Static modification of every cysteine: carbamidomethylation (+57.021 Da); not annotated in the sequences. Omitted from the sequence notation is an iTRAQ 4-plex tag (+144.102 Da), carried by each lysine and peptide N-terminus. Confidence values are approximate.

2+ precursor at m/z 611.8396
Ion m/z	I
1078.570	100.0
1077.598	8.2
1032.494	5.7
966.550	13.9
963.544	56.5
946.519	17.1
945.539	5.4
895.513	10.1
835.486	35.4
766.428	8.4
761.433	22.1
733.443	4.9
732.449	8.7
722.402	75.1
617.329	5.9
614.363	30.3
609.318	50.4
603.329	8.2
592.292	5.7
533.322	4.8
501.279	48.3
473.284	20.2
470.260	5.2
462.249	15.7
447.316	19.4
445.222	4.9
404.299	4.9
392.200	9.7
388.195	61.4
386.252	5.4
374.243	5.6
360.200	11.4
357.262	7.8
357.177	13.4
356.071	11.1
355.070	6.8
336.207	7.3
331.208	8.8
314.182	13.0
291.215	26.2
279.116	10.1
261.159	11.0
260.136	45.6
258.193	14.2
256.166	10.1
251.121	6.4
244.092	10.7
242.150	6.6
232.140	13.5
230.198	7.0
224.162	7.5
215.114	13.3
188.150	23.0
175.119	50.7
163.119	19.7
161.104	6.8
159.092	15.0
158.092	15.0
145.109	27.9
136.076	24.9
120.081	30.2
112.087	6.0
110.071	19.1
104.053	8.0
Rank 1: DQIIFMVGR, very strong
Mods: only the fixed ones
Calculated mass: 1221.6662 Da
Mass error: -1.2 ppm
Bond coverage: 8 of 8
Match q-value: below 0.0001
Observed mass: 1221.665 Da
Order taken from the database: none
Peak assignments: y6 (722.402); b2 (388.195); y8 (963.544); y1 (175.119); y5 (609.318); b3 (501.279); b1 (260.136); y7 (835.486); b4 (614.363); imm F (120.081); intact tag (145.109); b5 (761.433); a3 (473.284); y8-NH3 (946.519); y4 (462.249); y1-NH3 (158.092); y2 (232.140); y2-NH3 (215.114); y3-NH3 (314.182); a2 (360.200); int. IF (261.159); int. FM (279.116); int. IFM (392.200); y3 (331.208); precursor-NH3(2+) (603.329); imm M (104.053); int. QI (242.150); int. FM-CO (251.121); imm R-NH3 (112.087); y5-NH3 (592.292); int. IIF (374.243); y4-NH3 (445.222)

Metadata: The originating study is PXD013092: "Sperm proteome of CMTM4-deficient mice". Species sampled: Mus musculus. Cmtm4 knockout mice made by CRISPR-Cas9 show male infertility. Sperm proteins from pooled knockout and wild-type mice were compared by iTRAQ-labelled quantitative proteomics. Experimental condition: material: sperm; itraq mix: Cmtm4 knockout and wild type. The sample was digested using trypsin. Acquisition was done on Q Exactive.